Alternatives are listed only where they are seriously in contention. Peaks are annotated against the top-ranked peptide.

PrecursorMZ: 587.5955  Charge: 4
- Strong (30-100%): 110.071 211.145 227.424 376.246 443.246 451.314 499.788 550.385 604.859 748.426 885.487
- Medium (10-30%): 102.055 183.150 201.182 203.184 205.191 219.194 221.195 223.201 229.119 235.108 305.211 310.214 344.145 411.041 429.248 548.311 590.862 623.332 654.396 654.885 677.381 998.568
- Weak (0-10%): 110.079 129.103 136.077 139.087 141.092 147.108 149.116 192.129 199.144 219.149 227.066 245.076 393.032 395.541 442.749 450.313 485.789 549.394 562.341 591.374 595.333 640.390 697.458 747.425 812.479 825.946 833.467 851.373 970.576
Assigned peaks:
m/z 451.314: y1 +K[iTRAQ8plex]
m/z 550.385: y2 +V
m/z 697.458: y3 +F
m/z 812.479: y4 +D
m/z 376.246: b1 +[iTRAQ8plex]-A
m/z 677.381: b4 +PGF
m/z 748.426: b5 +A
m/z 885.487: b6 +H
m/z 443.246: b6(2+)
m/z 998.568: b7 +L
m/z 499.788: b7(2+)
m/z 548.311: b8(2+) +P
m/z 604.859: b9(2+) +L
m/z 654.396: b10(2+) +V
m/z 825.946: b13(2+) +VED
m/z 970.576: a7
m/z 183.150: int LP-CO
m/z 199.144: int VV
m/z 211.145: int LP
m/z 227.066: int ED-H2O
m/z 229.119: int VE
m/z 245.076: int ED
m/z 310.214: int PLV
m/z 344.145: int VED
m/z 623.332: int PGFAHL
m/z 102.055: immonium E
m/z 110.071: immonium H
m/z 305.211: tag ion
Proposed peptides:
1. [iTRAQ8plex]-APGFAHLPLVVEDFVK[iTRAQ8plex] [99%]
PTMs: an iTRAQ 8-plex tag on the N-terminus and an iTRAQ 8-plex tag on K16
Formula: C98[13C]14H175N25[15N]2O27
Precursor mass error: -1.4 ppm
Matched intensity: 70%
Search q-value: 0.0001
From protein: Glutamine amidotransferase-like class 1 domain-containing protein 1 (GATD1, A0A452EPA3)
Taxon: Capra hircus
Precursor neutral mass: 2346.353 Da

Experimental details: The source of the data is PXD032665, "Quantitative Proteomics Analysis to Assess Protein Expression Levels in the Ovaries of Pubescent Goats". Source organism: Capra hircus. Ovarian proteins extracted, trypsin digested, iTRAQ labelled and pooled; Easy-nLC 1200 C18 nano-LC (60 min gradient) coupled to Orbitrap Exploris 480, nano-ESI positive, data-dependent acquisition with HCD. Sample conditions: strain: Anhui white goat; material: ovary; itraq mix: prepubertal and pubertal ovaries. The digest was prepared with trypsin.